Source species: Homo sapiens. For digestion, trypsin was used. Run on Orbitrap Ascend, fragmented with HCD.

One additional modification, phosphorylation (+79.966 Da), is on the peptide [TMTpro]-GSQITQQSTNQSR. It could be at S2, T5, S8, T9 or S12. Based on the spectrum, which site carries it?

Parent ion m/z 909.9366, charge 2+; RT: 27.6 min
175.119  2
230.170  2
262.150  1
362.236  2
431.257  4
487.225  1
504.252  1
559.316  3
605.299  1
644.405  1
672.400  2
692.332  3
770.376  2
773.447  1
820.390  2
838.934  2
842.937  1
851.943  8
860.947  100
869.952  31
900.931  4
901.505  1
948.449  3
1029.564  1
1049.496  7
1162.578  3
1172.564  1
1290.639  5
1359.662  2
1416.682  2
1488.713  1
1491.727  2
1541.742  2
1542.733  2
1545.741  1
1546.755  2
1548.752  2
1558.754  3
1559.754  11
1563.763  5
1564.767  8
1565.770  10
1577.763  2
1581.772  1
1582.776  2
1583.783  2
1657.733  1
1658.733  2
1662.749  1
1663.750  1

The modification is assigned to S2: [TMTpro]-GS[Phospho]QITQQSTNQSR. The observation of y9 at 1049.496, y10 at 1162.578 and y11 at 1290.639 is consistent with S2 and inconsistent with T5. The modification must be on S2, not on S8, to fit y8 at 948.449, y9 at 1049.496 and y11 at 1290.639. y8 at 948.449, y9 at 1049.496 and y11 at 1290.639 can be explained by S2 but not by T9.

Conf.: high, 99%
Assigned peaks:
  175.119 y1
  262.150 y2
  362.236 b1
  431.257 b2-H3PO4
  487.225 y4-NH3
  504.252 y4
  559.316 b3-H3PO4
  605.299 y5
  672.400 b4-H3PO4
  692.332 y6
  770.376 b4
  773.447 b5-H3PO4
  820.390 y7
  860.947 precursor-H3PO4++
  900.931 precursor-H2O++
  901.505 b6-H3PO4
  948.449 y8
  1029.564 b7-H3PO4
  1049.496 y9
  1162.578 y10
  1290.639 y11
  1359.662 y12-H3PO4